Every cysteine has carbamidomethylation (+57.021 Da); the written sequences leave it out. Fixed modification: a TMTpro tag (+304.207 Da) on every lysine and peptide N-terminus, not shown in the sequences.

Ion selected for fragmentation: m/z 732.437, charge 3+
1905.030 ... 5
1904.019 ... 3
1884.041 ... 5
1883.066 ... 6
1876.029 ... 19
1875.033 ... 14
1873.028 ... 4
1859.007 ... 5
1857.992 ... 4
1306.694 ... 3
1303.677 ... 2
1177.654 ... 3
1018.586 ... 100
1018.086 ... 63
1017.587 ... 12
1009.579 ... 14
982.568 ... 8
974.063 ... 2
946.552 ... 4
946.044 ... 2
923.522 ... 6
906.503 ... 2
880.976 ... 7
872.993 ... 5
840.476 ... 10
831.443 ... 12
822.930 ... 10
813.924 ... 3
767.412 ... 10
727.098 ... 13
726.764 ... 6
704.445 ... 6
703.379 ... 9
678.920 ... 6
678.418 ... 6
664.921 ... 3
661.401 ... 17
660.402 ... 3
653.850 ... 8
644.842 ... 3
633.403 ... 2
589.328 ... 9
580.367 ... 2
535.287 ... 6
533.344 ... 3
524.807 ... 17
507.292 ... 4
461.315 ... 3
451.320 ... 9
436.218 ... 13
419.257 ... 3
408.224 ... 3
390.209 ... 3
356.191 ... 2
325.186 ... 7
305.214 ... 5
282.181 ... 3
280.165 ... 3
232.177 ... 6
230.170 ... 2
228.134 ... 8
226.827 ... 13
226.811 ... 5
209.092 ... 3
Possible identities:
1. RYGIEKPYEK	90%
Modified residues: only the fixed ones | Monoisotopic mass: 2194.2932 Da | Explained intensity: 13% | Bond coverage: 5 of 9 | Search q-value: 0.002 | Measured neutral mass: 2194.289 Da
Marked peaks: 305.214 = cleaved tag, 451.320 = y1, 461.315 = b1, 580.367 = y2, 678.418 = b6++, 678.920 = b6++ isotope, 726.764 = parent-NH3+++, 727.098 = parent-NH3+++ isotope, 840.476 = y4, 872.993 = b9++, 906.503 = b5-NH3, 923.522 = b5

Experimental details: The proteins were cleaved with trypsin. Tandem mass spectra were obtained on Orbitrap Fusion Lumos.